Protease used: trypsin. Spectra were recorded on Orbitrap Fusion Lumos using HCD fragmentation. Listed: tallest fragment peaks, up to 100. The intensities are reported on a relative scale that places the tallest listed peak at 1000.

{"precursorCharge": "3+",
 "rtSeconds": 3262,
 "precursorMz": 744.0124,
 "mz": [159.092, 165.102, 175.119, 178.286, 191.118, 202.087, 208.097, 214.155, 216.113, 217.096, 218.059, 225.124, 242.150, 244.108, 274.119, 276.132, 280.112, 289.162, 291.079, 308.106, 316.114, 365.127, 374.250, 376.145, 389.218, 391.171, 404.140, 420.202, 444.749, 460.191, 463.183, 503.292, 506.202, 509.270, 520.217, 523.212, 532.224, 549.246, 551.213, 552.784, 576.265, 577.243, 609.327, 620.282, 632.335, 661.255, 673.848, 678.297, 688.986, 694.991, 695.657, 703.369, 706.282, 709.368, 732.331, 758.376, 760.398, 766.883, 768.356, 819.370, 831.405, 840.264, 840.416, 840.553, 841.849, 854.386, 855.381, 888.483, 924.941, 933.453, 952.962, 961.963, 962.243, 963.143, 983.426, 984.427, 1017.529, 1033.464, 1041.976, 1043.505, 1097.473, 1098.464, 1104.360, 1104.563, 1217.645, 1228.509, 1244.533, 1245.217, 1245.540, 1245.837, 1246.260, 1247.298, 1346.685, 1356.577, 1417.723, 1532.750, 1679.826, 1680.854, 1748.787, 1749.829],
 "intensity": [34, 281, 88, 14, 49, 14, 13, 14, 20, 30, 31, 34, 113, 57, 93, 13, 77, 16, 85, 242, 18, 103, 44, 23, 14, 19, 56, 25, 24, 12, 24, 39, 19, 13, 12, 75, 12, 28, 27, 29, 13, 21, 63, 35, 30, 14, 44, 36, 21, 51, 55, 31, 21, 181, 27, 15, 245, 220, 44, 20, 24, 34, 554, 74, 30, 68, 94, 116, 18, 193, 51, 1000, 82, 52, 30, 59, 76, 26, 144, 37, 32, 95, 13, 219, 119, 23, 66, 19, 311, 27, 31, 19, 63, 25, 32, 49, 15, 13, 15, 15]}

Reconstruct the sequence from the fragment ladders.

The neutral mass of the precursor (m/z 744.0124, 3+) is 2229.015 Da.

Reading from the C-terminal end, the y series starts at water plus a proton (19.018):
y1 175.119: +156.101 = R
y3 374.250: +199.131 = possibly A + K
y4 503.292: +129.042 = E
y5 632.335: +129.043 = E
y6 703.369: +71.034 = A
y7 760.398: +57.029 = G
y8 888.483: +128.085 = K
y9 1017.529: +129.046 = E
y10 1104.563: +87.034 = S
y11 1217.645: +113.082 = L/I
y12 1346.685: +129.040 = E
y13 1417.723: +71.038 = A
y14 1532.750: +115.027 = D
y15 1679.826: +147.076 = F
Taking the last y ion from MH+ leaves 550.20 = an unresolved gap

From a start of one proton (1.007), the b ions read from the N-terminal end:
b2 308.106: +307.099 = possibly C(+57.02) + F
b3 365.127: +57.021 = G

Between the cleavages of b 365.127 and y 1679.826, by the precursor mass: 186.08 = W

Together the steps give {307.099}GWFDAELSEKGAEE{199.131}R, with each open stretch written as its mass. I and L are not distinguished.

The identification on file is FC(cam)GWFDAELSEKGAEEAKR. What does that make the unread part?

FC(cam) weighs 307.099, for the gap of 307.099.
AK weighs 199.132, for the gap of 199.131.
Whole peptide: calculated 2229.016 Da, measured 2229.015.

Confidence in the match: 99%
Matched peaks:
159.09 Imm-W
175.12 y1
216.11 int. GW-CO
218.06 int. C(cam)G
244.11 int. GW
280.11 a2
308.11 b2
316.11 int. DAE
365.13 b3
374.25 y3
404.14 int. C(cam)GW
444.75 y8²⁺
463.18 int. FDAE
503.29 y4
506.20 int. GWFD
509.27 y9²⁺
520.22 int. WFDA
552.78 y10²⁺
609.33 y11²⁺
632.34 y5
673.85 y12²⁺
694.99 y18³⁺
703.37 y6
709.37 y13²⁺
760.40 y7
766.88 y14²⁺
831.41 y15-H2O²⁺
840.42 y15²⁺
888.48 y8
924.94 y16-NH3²⁺
933.45 y16²⁺
952.96 y17-H2O²⁺
961.96 y17²⁺
1017.53 y9
1033.46 y18-NH3²⁺
1041.98 y18²⁺
1104.56 y10
1217.65 y11
1346.69 y12
1417.72 y13
1532.75 y14
1679.83 y15